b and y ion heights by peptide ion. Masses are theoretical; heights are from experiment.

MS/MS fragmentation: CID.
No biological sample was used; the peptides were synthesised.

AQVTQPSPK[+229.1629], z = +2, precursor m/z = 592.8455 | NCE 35
200.1030=70 b2
299.1714=110 b3
329.2103=60 y4++
376.2757=90 y1
393.2396=40 y5++
400.2191=120 b4
443.7634=60 y6++
473.3285=100 y2
493.2976=160 y7++
528.2776=539 b5
557.3269=40 y8++
560.3605=150 y3
625.3304=20 b6
657.4133=999 y4
712.3624=40 b7
785.4719=40 y5
809.4152=20 b8
886.5195=60 y6
985.5880=10 y7

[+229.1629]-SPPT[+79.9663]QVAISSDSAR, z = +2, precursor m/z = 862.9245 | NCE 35
317.2022=470 b1
333.1881=410 y3
403.7038=30 y8++
414.2550=50 b2
448.2150=80 y4
511.3078=10 b3
517.2673=20 y10++
535.2471=140 y5
607.7743=20 y11++
622.2791=360 y6
656.3007=999 y12++
692.3218=60 b4
704.8270=709 y13++
735.3632=300 y7
806.4003=799 y8
820.3804=200 b5
905.4687=170 y9
919.4488=200 b6
990.4859=70 b7
1033.5272=849 y10
1103.5699=180 b8
1190.6019=20 b9
1214.5413=150 y11
1277.6340=40 b10
1311.5940=350 y12
1392.6609=200 b11
1408.6469=519 y13
1479.6930=20 b12
1550.7301=70 b13

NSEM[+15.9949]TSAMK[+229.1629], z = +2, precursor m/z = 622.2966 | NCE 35
202.0822=143 b2
331.1248=222 b3
376.2757=999 y1
383.7202=16 y5++
457.2379=111 y6++
478.1602=111 b4
507.3162=840 y2
521.7592=507 y7++
565.2751=159 y8++
578.3533=491 y3
579.2079=254 b5
665.3854=476 y4
666.2399=254 b6
737.2770=174 b7
766.4330=365 y5
868.3175=396 b8
913.4684=460 y6
1042.5110=79 y7

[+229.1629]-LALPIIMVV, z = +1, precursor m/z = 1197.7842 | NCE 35
343.2543=75 b1
414.2914=358 b2
527.3754=999 b3
624.4282=94 b4
671.4160=94 y6
737.5123=471 b5
784.5001=38 y7
850.5963=584 b6
855.5372=38 y8
981.6368=396 b7
1080.7052=320 b8

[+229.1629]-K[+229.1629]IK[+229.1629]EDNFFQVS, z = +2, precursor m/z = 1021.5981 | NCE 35
587.4281=50 b1
651.4235=360 b5++
700.5121=30 b2
708.4449=70 b6++
781.9791=120 b7++
855.5133=240 b8++
919.5426=999 b9++
969.0768=430 b10++
1057.7700=10 b3
1186.8126=20 b4
1301.8396=80 b5
1342.6841=20 y9
1455.7681=20 y10
1710.0194=10 b8

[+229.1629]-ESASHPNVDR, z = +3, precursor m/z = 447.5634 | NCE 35
175.1190=180 y1
290.1459=40 y2
300.6586=679 y5++
359.2128=50 b1
369.1881=70 y6++
371.1901=320 b5++
389.2143=120 y3
412.7041=30 y7++
419.7165=40 b6++
476.7379=40 b7++
491.7387=30 y9++
503.2572=180 y4
517.2819=90 b3
526.2722=40 b8++
583.7856=450 b9++
600.3100=999 y5
604.3140=400 b4
737.3689=20 y6
741.3729=300 b5

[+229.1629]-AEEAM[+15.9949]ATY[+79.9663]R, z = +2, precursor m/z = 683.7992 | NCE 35
301.2073=210 b1
418.1486=150 y2
430.2499=629 b2
519.1963=160 y3
559.2925=999 b3
590.2334=350 y4
630.3297=899 b4
737.2688=150 y5
777.3651=270 b5
808.3059=529 y6
848.4022=260 b6
937.3485=260 y7
949.4498=140 b7
1066.3911=90 y8
1192.4795=300 b8

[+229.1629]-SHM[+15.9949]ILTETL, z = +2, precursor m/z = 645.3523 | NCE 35
233.1496=60 y2
357.6939=140 b4++
362.1922=30 y3
414.2360=240 b5++
454.2611=40 b2
463.2399=70 y4
464.7598=170 b6++
487.2548=10 y8++
529.2811=699 b7++
576.3239=80 y5
579.8049=999 b8++
601.2966=110 b3
689.4080=20 y6
714.3806=200 b4
827.4647=440 b5
836.4434=10 y7
928.5123=170 b6
1057.5549=110 b7

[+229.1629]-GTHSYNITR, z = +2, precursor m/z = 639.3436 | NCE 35
276.1666=40 y2
287.1917=101 b1
306.6688=61 b4++
333.6821=10 y5++
377.1981=20 y6++
388.2393=232 b2
389.2507=50 y3
445.2219=999 b6++
496.2514=50 y8++
501.7639=363 b7++
503.2936=121 y4
525.2983=232 b3
552.2878=141 b8++
612.3303=282 b4
666.3569=101 y5
753.3890=262 y6
775.3936=121 b5
889.4365=212 b6
890.4479=373 y7
991.4955=131 y8
1002.5206=222 b7
1103.5682=242 b8

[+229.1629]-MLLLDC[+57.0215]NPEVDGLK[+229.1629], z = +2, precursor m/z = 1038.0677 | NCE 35
361.2107=190 b1
376.2757=190 y1
474.2948=300 b2
489.3598=30 y2
546.3813=999 y3
587.3788=450 b3
661.4082=180 y4
700.4629=260 b4
760.4766=170 y5
815.4898=969 b5
889.5192=40 y6
975.5204=160 b6
986.5720=559 y7
1089.5634=420 b7
1100.6149=130 y8
1186.6162=20 b8
1260.6455=559 y9
1315.6588=130 b9
1375.6725=320 y10
1414.7272=120 b10
1488.7566=220 y11
1529.7542=579 b11
1586.7756=30 b12
1601.8406=120 y12
1699.8596=90 b13
1714.9247=80 y13

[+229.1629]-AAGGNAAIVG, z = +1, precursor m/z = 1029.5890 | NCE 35
301.2073=10 b1
372.2444=30 b2
429.2659=20 b3
486.2874=20 b4
600.3303=130 b5
601.3304=10 y7
671.3674=260 b6
729.3890=10 y9
742.4045=659 b7
855.4886=999 b8
954.5570=829 b9

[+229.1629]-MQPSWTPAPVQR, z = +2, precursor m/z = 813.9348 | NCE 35
361.2107=300 b1
489.2693=529 b2
499.2987=100 y4
570.3358=30 y5
586.3220=20 b3
667.3886=400 y6
673.3541=90 b4
768.4363=190 y7
859.4333=140 b5
954.5156=80 y8
960.4811=320 b6
1041.5476=80 y9
1128.5709=230 b8
1138.6003=999 y10
1266.6589=160 y11
1324.6921=40 b10
1452.7507=80 b11